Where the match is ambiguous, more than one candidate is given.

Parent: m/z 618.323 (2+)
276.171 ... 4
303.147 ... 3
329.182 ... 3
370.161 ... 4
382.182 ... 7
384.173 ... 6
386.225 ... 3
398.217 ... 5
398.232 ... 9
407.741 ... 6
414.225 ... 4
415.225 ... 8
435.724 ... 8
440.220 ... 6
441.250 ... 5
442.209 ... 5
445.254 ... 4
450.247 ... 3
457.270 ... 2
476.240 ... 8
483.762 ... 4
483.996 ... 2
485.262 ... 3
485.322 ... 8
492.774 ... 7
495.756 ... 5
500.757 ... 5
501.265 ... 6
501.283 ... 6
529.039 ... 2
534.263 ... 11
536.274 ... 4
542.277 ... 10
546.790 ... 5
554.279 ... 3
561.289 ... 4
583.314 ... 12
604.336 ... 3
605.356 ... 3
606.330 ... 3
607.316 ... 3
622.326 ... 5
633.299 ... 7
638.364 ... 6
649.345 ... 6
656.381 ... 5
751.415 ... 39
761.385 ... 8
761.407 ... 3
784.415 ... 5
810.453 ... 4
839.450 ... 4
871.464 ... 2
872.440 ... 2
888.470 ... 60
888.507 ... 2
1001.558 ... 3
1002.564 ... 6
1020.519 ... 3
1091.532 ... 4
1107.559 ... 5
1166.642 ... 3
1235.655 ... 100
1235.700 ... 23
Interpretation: AYLHFKEEAK
Confidence: high, 90%
Mods: none
Neutral mass: 1234.631 Da
Order taken from the database: A1-Y2, E7-K10
Peak identities: parent at 1235.655 | y7 at 888.470 | y6 at 751.415 | y4 at 476.240 | y8-NH3^2 at 492.774 | y8^2 at 501.283 | b8-H2O^2 at 500.757 | b9-H2O^2 at 536.274 | y8 at 1001.558 | b4 at 485.262 | y5 at 604.336 | y3-H2O at 329.182 | b7-H2O at 871.464 | b7-NH3 at 872.440

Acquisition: The sample derives from Arabidopsis thaliana. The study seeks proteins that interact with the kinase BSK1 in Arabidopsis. Digest: trypsin. Instrument: timsTOF Pro, CID.